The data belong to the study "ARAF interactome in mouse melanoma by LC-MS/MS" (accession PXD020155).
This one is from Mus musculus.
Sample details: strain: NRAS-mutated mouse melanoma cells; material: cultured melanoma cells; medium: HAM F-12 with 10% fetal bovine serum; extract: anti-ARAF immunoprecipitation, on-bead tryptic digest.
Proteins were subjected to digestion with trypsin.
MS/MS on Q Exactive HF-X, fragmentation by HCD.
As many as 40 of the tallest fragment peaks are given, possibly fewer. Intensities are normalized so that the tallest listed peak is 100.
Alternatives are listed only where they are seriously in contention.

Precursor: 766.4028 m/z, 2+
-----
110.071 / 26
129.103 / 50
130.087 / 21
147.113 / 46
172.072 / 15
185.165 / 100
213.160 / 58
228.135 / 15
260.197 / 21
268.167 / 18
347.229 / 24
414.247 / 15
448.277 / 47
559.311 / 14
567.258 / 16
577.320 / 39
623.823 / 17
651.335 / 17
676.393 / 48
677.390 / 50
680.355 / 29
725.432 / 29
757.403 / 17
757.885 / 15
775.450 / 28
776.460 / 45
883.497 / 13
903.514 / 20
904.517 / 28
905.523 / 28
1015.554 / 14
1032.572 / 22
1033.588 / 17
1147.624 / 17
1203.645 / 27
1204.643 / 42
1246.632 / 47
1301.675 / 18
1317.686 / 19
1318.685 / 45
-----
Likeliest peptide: ATISDEEIERQLK
Certainty: highly likely
Also possible: none found
Mods: none; Formula: C64H110N18O25; Calculated mass: 1530.7890 Da; Precursor error: +1.4 ppm; Intensity explained: 24%; Bonds covered: 4 of 12; From protein: Charged multivesicular body protein 2b (Chmp2b, Q8BJF9); Location: 196-208; Species: Mus musculus; Neutral mass: 1530.791 Da
Labelled peaks:
y1 147.11
y2 260.20
y10 1246.63
y10++ 623.82
y11++ 680.36
y1-H2O 129.10
y1-NH3 130.09
b3-H2O 268.17
p-H2O++ 757.40
p-NH3++ 757.89
Looks chimeric with: VLNGNQQVVETSLK (2+), giving b2 213.16, y3 347.23, y4 448.28, y5 577.32, y7 775.45, y8 903.51